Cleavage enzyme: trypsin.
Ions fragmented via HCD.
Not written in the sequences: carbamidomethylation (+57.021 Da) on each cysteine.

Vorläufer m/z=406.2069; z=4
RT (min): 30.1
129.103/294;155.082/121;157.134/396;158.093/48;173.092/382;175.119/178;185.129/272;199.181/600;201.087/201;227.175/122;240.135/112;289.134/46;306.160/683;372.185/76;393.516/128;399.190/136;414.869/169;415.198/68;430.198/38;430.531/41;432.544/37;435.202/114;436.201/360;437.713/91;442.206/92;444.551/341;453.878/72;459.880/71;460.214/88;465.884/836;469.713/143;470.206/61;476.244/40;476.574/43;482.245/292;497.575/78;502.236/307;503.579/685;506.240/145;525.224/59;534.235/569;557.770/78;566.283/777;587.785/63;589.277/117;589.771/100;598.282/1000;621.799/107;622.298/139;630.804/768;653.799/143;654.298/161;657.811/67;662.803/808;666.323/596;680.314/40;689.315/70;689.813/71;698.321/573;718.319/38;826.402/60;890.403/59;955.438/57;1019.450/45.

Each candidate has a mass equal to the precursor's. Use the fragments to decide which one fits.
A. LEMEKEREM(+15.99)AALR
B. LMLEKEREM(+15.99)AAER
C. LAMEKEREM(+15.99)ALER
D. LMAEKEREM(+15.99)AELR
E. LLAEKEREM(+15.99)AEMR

E
Tally of matched b and y ions: 3 for A, 2 for B, 3 for C, 2 for D and 14 for E.

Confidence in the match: 0.99
Fragment ions:
175.12	y1 +R
306.16	y2 +M
435.20	y3 +E
506.24	y4 +A
469.71	y7 2+ +REM(+15.99)
534.24	y8 2+ +E
598.28	y9 2+ +K
399.19	y9 3+
662.80	y10 2+ +E
442.21	y10 3+
698.32	y11 2+ +A
465.88	y11 3+
503.58	y12 3+ +L
227.18	b2 +LL
158.09	y1-NH3
289.13	y2-NH3
718.32	y6-CH4SO
437.71	y7-CH4SO 2+
502.24	y8-CH4SO 2+
525.22	y8-H2O 2+
566.28	y9-CH4SO 2+
589.28	y9-H2O 2+
589.77	y9-NH3 2+
630.80	y10-CH4SO 2+
653.80	y10-H2O 2+
666.32	y11-CH4SO 2+
689.32	y11-H2O 2+
689.81	y11-NH3 2+
199.18	a2
157.13	int LA-CO
173.09	int AE-CO
185.13	int LA
201.09	int AE
654.30	y10-H2O 2+ M+1